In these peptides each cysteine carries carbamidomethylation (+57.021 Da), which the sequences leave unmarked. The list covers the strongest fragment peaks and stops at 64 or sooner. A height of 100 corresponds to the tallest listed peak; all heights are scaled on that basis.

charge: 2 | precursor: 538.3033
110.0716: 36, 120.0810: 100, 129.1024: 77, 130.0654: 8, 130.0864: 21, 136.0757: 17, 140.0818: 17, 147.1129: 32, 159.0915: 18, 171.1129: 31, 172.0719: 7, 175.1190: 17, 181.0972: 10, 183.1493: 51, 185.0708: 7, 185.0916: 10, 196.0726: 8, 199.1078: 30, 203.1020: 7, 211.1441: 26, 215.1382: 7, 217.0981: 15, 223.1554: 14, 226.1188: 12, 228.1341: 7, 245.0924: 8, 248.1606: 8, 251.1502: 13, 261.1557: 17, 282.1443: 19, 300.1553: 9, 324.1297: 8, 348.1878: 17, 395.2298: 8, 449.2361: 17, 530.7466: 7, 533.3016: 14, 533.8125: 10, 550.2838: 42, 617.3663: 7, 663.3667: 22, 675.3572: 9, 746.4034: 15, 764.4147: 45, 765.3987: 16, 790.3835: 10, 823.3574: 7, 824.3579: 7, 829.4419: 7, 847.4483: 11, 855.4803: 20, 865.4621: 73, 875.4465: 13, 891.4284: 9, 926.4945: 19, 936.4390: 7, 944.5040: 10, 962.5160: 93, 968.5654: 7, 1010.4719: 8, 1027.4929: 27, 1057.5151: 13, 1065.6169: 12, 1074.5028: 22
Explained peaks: y1 147.1129, y2 261.1557, y3 348.1878, y4 449.2361, y5 550.2838, y6 663.3667, y7 764.4147, y8 865.4621, y9 962.5160, b2 211.1441, y1-H2O 129.1024, y1-NH3 130.0864, y7-H2O 746.4034, y8-H2O 847.4483, y9-H2O 944.5040, b4-H2O 395.2298, a2 183.1493, int PTT-H2O 282.1443, int PTT 300.1553
Sequence: LPTTLTTSNK
Probability correct: 0.99
PTMs: none
Bond coverage: 9 of 9
Protein match: Eukaryotic translation initiation factor 3 subunit J (LOC118266181, A0A9R0EV97)
Position in protein: 14-23
Measured neutral mass: 1074.592 Da
Residues whose order the peaks leave open: none

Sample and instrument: The study covers Spodoptera frugiperda and Trichoplusia ni. Recorded for this sample: strain: Sf21; material: cells; extract: tryptic peptides, high pH reversed-phase prefractionated; method: MaxQuant Andromeda peak list, HCD FTMS. The proteins had been digested by trypsin. Multiply charged fragments may be listed at their singly charged m/z, since the data were charge-deconvoluted.